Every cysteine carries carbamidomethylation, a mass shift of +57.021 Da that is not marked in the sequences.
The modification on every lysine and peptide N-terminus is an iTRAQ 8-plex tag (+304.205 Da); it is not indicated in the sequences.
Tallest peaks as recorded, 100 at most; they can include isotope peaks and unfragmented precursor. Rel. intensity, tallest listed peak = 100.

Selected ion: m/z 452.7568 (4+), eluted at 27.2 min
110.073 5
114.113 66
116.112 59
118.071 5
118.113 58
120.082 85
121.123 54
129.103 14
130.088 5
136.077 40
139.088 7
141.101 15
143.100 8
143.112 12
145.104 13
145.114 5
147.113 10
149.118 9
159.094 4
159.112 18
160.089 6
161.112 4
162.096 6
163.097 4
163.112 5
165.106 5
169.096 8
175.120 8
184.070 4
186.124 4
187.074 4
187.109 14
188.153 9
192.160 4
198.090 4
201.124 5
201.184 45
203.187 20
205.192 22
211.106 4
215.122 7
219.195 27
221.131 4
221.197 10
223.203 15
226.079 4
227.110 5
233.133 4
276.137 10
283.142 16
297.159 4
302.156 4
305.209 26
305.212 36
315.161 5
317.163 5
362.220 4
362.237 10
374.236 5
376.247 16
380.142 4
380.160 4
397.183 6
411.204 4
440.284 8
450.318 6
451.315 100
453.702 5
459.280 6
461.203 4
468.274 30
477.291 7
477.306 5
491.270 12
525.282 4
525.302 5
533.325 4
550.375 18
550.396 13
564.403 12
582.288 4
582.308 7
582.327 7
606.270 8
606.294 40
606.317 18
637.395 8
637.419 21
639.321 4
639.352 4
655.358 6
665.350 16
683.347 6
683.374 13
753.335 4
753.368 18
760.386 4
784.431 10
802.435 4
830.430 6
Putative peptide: YGGTFQNVSVK (firm, 99%)
Chemical formula: C68[13C]14H130N20[15N]2O23
Calculated mass: 1807.0090 Da
Precursor error: -6.0 ppm
Bond coverage: 7 of 10
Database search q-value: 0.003
Protein's organism: Felis catus
Measured neutral mass: 1806.998 Da
Assignments:
114.113,reporter
116.112,reporter
118.113,reporter
136.077,imm Y
440.284,a1
468.274,b1
525.302,b2
550.396,y2
582.327,b3
637.419,y3
665.350,b4-H2O
683.374,b4
830.430,b5

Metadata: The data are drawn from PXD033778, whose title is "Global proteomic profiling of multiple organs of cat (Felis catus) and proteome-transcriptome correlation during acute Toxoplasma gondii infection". This sample is of Felis catus origin. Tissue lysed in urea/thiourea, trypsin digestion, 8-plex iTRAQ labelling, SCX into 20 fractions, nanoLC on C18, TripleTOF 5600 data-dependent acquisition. Recorded for this sample: time: 7 days post-infection. Peptides were generated by digestion with trypsin. Run on TripleTOF 5600.